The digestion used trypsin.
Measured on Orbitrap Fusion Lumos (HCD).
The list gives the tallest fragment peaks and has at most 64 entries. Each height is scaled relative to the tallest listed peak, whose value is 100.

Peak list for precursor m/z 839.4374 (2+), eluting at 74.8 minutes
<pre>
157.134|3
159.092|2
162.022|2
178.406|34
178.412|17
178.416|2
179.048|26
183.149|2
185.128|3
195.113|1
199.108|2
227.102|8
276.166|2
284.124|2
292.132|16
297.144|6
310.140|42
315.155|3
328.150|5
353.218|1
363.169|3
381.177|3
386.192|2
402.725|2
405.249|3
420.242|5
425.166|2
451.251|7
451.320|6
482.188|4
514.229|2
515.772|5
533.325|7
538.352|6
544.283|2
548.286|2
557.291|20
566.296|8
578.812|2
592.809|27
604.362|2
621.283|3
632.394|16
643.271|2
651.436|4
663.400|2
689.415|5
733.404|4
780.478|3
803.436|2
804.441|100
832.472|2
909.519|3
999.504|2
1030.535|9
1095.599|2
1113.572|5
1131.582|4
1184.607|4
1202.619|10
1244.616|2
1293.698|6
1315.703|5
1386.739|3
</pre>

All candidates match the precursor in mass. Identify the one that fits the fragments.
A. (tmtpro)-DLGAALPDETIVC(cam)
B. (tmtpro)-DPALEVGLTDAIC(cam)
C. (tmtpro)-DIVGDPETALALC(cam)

Option C, (tmtpro)-DIVGDPETALALC(cam). For the b and y ions, the match counts are 4 for A, 6 for B and 13 for C.

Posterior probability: 99%
Fragment assignments: internal AL-CO 157.13, y1 179.05, internal AL 185.13, internal PE-CO 199.11, internal PE 227.10, y2 292.13, internal PET-H2O 310.14, internal PET 328.15, y3 363.17, b1 420.24, b2 533.33, b3 632.39, b4 689.42, b5 804.44, b7 1030.54, b8-H2O 1113.57, b8 1131.58, b9-H2O 1184.61, b9 1202.62, b10 1315.70, b11 1386.74